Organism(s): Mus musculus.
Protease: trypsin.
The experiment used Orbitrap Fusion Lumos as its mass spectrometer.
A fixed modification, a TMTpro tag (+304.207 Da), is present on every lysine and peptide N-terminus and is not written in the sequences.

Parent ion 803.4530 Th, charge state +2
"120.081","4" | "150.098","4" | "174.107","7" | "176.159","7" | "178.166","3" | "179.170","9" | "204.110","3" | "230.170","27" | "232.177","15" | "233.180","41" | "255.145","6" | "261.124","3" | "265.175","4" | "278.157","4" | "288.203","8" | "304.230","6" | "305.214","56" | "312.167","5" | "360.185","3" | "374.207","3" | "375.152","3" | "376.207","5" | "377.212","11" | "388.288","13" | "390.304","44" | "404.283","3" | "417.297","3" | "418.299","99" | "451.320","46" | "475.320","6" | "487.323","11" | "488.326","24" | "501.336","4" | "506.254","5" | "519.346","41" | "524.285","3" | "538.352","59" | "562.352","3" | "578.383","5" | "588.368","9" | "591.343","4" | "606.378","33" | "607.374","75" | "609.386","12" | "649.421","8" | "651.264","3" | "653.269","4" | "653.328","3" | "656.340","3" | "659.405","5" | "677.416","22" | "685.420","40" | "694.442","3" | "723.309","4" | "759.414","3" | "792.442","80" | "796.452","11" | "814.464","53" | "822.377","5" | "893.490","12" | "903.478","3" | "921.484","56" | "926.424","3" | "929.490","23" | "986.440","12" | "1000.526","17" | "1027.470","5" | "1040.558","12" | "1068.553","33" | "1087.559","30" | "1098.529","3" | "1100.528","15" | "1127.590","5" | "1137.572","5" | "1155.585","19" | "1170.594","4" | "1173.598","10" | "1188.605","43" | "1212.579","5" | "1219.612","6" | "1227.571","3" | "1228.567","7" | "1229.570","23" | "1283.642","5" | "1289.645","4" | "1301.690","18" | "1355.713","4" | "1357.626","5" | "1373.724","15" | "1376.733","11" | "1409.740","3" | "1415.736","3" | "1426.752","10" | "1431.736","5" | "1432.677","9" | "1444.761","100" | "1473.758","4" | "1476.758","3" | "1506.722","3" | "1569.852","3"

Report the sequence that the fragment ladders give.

Taking the precursor at m/z 803.4530 with its charge of 2+, we get a neutral mass of 1604.891 Da.

Series: y; read from: C-terminus; start: water plus a proton (19.018):
y1 451.320: +432.302 = K(+304.21)
y2 538.352: +87.032 = S
y3 685.420: +147.068 = F
y4 814.464: +129.044 = E
y(n) 1188.605: +374.141 = a gap of unknown composition
The whole peptide (MH+) lies 417.29 above the last y ion, matching L/I with the terminal +304.21

b ions, from the N-terminus, starting at a proton (1.007):
b1 418.299: +417.292 = L/I with the terminal +304.21
b2 475.320: +57.021 = G
b3 562.352: +87.032 = S
b5 792.442: +230.090 = a gap (could be E + T, or M + V, in either order)
b6 921.484: +129.042 = E
b7 1068.553: +147.069 = F
b8 1155.585: +87.032 = S
Final b -> MH+ less water: 432.30 = K(+304.21)

Result: LGS(230.090 Da)EFSK, incomplete where a mass is shown. Mass does not tell L from I, so L stands for either.

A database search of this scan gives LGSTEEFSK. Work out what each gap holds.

230.090 = TE (calculated 230.090)
The whole peptide comes to 1604.891 Da, against 1604.891 measured.

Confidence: secure
Explained peaks:
y1: 451.32
y2: 538.35
y3: 685.42
y4: 814.46
y8: 1188.61
b1: 418.30
b2: 475.32
b3: 562.35
b5: 792.44
b6: 921.48
b7: 1068.55
b8: 1155.59
y4-H2O: 796.45
y8-H2O: 1170.59
b6-H2O: 903.48
b8-H2O: 1137.57
a1: 390.30
a6: 893.49
a7: 1040.56
a8: 1127.59
int GSTE: 375.15
immonium F: 120.08
whole tag: 305.21